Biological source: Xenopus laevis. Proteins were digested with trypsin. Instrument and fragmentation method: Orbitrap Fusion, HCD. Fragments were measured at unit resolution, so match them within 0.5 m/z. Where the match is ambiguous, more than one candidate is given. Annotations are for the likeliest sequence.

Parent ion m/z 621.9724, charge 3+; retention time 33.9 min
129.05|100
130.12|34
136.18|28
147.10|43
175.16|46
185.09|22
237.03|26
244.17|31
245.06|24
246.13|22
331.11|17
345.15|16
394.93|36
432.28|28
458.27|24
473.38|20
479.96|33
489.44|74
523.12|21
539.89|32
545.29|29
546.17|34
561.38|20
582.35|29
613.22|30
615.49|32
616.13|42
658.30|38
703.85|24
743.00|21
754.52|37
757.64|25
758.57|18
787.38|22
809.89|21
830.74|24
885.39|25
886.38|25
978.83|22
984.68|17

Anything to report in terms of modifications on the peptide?
No reportable modification.

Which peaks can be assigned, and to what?
175.16 = y1; 432.28 = y3; 658.30 = y5; 787.38 = y6; 703.85 = y11 2+; 754.52 = y12 2+; 546.17 = y13 3+; 458.27 = b4; 545.29 = y4 or a5; 809.89 = y13-NH3 2+ or y13-H2O 2+; 616.13 = precursor-H2O 3+

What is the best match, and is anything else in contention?
LDKTDEDEMELLKER - very high